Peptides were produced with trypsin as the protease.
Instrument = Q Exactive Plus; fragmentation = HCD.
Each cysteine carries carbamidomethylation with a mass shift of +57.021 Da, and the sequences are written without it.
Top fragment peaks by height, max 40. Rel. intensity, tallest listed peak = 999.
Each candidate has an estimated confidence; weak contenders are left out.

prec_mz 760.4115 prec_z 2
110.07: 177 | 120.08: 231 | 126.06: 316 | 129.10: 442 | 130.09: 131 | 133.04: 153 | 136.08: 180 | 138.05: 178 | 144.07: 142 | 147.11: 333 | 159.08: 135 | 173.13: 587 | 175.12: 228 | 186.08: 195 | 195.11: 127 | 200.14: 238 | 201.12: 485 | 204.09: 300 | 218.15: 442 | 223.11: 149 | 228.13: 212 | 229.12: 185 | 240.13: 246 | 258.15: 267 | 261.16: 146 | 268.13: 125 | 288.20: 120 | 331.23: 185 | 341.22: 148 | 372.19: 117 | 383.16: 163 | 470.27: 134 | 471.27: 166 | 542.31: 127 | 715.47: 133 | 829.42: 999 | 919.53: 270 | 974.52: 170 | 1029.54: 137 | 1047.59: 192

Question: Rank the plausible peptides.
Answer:
1) SLGGGTGAGM[+15.9949]GTLLIAK (0.99)

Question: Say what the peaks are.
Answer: 173.13 (a2), 201.12 (b2), 218.15 (y2), 129.10 (y1-H2O), 147.11 (y1), 919.53 (y9), 258.15 (b3), 240.13 (b3-H2O), 200.14 (y2-H2O), 228.13 (int(LGG)), 1047.59 (y11), 331.23 (y3), 715.47 (y7), 130.09 (y1-NH3), 372.19 (b5)

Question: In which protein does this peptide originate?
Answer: Tubulin beta chain (P05304, Giardia intestinalis), residues 138 to 154 (not unique: other genes encoding it, 4).

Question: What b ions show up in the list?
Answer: b2, b3 and b5.

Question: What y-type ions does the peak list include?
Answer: y1, y2, y3, y7, y9 and y11.

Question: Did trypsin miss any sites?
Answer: There are none.